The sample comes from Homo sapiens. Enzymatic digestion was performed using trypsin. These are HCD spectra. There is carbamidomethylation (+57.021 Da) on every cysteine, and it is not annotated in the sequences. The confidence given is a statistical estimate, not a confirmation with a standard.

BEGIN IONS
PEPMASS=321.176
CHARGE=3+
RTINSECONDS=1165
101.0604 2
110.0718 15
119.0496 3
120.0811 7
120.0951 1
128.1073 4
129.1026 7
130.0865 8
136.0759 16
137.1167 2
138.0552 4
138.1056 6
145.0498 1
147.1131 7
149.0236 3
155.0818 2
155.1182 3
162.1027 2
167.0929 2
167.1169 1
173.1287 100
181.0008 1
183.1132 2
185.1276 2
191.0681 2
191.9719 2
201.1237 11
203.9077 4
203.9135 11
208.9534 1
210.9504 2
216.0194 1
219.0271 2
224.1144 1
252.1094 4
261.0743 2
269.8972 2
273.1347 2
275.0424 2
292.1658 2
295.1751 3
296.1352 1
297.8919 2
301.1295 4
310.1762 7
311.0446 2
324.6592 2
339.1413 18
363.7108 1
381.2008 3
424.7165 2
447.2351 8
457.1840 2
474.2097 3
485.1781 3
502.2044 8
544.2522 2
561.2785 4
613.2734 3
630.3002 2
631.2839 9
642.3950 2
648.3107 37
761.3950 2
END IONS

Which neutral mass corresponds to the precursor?
The calculation (m/z − 1.00728) × 3 returns 960.506 Da.

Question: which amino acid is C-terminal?
Lysine [K].

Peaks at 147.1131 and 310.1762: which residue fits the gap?
The step is 163.0631; tyrosine (Y) has residue mass 163.0633 and matches it.

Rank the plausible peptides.
ISLSNHYK, confident, 99%

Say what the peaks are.
y1 (147.1131), y2 (310.1762), y3 (447.2351), y4 (561.2785), y5 (648.3107), y5++ (324.6592), y6 (761.3950), y6++ (381.2008), y7++ (424.7165), b2 (201.1237), y1-H2O (129.1026), y1-NH3 (130.0865), y2-H2O (292.1658), y4-NH3 (544.2522), y5-H2O (630.3002), y5-NH3 (631.2839), b2-H2O (183.1132), a2 (173.1287), NH-CO internal (224.1144), NH internal (252.1094), HY-CO internal (273.1347), HY internal (301.1295), SNH internal (339.1413), SNHY internal (502.2044), imm H (110.0718), imm Y (136.0759)

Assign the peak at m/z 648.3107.
The signal at m/z 648.3107 is annotated y5: the last 5 residues (SNHYK), charge 1+.

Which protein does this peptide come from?
Oxysterol-binding protein-related protein 11 (OSBPL11, Q9BXB4), residues 300 to 307.

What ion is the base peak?
m/z: 173.1287 | Ion: a2 | Description: the first 2 residues (IS), charge 1+, minus CO

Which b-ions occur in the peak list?
b2.